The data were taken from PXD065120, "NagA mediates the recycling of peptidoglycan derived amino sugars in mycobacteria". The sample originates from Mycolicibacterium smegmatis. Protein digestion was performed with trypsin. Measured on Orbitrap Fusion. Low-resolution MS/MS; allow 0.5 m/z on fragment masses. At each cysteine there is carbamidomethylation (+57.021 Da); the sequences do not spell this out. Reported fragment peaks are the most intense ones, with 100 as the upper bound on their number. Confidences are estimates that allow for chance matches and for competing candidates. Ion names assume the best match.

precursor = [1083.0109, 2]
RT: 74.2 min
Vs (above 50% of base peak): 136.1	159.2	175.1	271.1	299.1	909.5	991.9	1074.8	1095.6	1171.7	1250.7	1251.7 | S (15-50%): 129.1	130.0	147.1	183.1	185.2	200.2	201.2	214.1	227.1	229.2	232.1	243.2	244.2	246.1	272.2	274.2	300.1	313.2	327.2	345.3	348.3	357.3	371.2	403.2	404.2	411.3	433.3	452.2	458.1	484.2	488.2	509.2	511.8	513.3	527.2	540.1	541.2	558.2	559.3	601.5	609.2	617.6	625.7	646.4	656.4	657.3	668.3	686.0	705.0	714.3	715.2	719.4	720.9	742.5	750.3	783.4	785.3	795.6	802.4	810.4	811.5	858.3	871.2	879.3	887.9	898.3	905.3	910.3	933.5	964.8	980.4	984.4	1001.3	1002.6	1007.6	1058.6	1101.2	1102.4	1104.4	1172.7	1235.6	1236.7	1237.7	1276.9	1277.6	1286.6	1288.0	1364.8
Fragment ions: y1 at 147.1; y7 at 909.5; y10 at 1250.7; b2 at 200.2; b3 at 271.1; b7 at 802.4; y1-H2O at 129.1; y2-H2O at 244.2; y4-NH3 at 509.2; y8-NH3 at 1007.6; b2-NH3 at 183.1; b6-NH3 at 656.4; b7-NH3 at 785.3; a3 at 243.2; imm Y at 136.1; imm W at 159.2; y10 iso1 at 1251.7
Sequence: QAASWEELPEDIRNTYDK (confidence 0.90)
Modifications: none
Elemental formula: C94H141N25O34
Theoretical neutral mass: 2164.0073 Da
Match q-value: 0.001